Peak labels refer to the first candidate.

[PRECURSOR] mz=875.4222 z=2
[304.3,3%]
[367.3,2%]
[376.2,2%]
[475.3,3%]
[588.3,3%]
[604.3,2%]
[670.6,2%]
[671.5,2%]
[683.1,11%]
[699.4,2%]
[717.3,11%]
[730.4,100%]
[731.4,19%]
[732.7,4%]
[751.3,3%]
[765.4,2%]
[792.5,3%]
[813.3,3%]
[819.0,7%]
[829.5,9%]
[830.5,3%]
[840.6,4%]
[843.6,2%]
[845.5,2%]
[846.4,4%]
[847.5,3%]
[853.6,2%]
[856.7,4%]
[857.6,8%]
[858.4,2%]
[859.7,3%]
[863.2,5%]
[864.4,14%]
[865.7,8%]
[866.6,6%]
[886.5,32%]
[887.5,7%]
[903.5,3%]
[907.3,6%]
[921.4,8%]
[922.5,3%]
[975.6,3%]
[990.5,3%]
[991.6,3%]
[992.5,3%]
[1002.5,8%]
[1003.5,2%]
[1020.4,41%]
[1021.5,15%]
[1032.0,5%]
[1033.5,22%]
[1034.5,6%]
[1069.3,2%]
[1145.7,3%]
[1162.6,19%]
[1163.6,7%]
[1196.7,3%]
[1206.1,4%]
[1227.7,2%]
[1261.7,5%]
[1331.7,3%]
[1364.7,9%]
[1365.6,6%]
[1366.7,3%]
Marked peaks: 730.4 -> y6, 829.5 -> y7 +V, 886.5 -> y8 +G, 1033.5 -> y9 +F, 1162.6 -> y10 +E, 1261.7 -> y11 +V, 819.0 -> y14^2 +DEM, 588.3 -> b5, 717.3 -> b6 +E, 864.4 -> b7 +F, 921.4 -> b8 +G, 1020.4 -> b9 +V, 1331.7 -> b12 +PTL, 699.4 -> b6-18, 846.4 -> b7-18, 1002.5 -> b9-18, 992.5 -> a9, 731.4 -> y6 iso1, 830.5 -> y7 iso1, 847.5 -> b7-18 iso1, 887.5 -> y8 iso1, 922.5 -> b8 iso1, 1003.5 -> b9-18 iso1, 1021.5 -> b9 iso1, 1034.5 -> y9 iso1, 1163.6 -> y10 iso1
Interpretation: IDEMVEFGVPTLDER
Posterior probability: 99%
Formula: C76H120N18O27S
Precursor error: +0.4 ppm
Matched intensity: 71%
Observed mass: 1748.830 Da
Order not shown by the fragments: D2-M4, P10-L12, D13-R15

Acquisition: The origin of the sample is Magallana gigas. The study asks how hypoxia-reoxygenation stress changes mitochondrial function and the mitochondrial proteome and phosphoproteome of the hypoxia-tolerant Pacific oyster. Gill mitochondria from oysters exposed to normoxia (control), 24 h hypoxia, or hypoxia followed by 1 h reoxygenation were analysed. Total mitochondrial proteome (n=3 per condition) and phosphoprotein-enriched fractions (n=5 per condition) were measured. Recorded for this sample: material: gill mitochondria; extract: phosphoprotein-enriched mitochondrial proteins. The digest was prepared with trypsin. Fragments were measured at unit resolution, so match them within 0.5 m/z.